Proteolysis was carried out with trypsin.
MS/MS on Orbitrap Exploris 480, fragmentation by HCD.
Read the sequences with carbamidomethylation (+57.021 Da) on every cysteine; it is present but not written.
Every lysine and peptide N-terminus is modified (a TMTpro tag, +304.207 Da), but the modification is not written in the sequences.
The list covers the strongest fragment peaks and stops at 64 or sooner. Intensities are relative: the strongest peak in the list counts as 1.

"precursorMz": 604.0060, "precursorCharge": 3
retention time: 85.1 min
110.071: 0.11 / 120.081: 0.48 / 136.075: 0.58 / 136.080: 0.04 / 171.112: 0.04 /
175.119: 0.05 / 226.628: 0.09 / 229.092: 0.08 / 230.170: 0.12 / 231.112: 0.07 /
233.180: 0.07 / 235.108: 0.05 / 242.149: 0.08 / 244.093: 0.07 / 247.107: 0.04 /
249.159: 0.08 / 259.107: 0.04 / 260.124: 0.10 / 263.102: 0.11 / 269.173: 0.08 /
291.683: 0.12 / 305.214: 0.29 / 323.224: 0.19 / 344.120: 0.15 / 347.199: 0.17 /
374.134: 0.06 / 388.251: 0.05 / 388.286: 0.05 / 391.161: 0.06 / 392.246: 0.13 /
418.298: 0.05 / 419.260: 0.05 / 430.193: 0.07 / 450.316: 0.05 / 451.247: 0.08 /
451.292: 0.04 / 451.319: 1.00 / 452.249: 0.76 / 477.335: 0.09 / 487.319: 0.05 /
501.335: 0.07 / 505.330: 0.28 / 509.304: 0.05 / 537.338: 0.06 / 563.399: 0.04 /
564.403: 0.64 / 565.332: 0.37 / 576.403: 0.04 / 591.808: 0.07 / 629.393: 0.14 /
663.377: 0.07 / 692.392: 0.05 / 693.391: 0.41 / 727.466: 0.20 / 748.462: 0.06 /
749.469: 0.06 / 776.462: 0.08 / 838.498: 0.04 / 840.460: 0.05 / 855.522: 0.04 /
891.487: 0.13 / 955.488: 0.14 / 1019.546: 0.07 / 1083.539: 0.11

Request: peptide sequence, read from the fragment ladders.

Precursor neutral mass is 1808.996 Da (m/z 604.0060, charge state 3+).

y ions in order from the C-terminus, measured from water plus a proton (19.018):
y1 451.319: +432.301 = K(+304.21)
y2 564.403: +113.084 = L/I
y3 727.466: +163.063 = Y
y4 855.522: +128.056 = Q
Intact peptide (MH+) less the final y ion: 954.48 = a stretch that the mass alone does not identify

The b ions, taken from the N-terminus, build up from a proton (1.007):
b1 452.249: +451.242 = M(+15.99) with the terminal +304.21
b2 565.332: +113.083 = L/I
b3 693.391: +128.059 = Q
b4 840.460: +147.069 = F
b5 955.488: +115.028 = D
b6 1083.539: +128.051 = Q
Step from the last b ion to MH+ less water: 708.45 = a stretch that the mass alone does not identify

Calculated mass 1808.999 Da; matched peptide M(+15.99)IQFDQYIK. Telling L from I takes more than these masses.

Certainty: near certain
Assignments: 120.08 (imm(F)), 136.08 (imm(Y)), 235.11 (internal-FD-CO), 242.15 (internal-IQ), 244.09 (internal-DQ), 263.10 (internal-FD), 305.21 (cleaved tag), 391.16 (internal-QFD), 451.32 (y1+), 452.25 (b1+), 501.34 (b2-CH4SO+), 537.34 (a2+), 564.40 (y2+), 565.33 (b2+), 629.39 (b3-CH4SO+), 693.39 (b3+), 727.47 (y3+), 776.46 (b4-CH4SO+), 838.50 (y4-NH3+), 840.46 (b4+), 855.52 (y4+), 891.49 (b5-CH4SO+), 955.49 (b5+), 1019.55 (b6-CH4SO+), 1083.54 (b6+)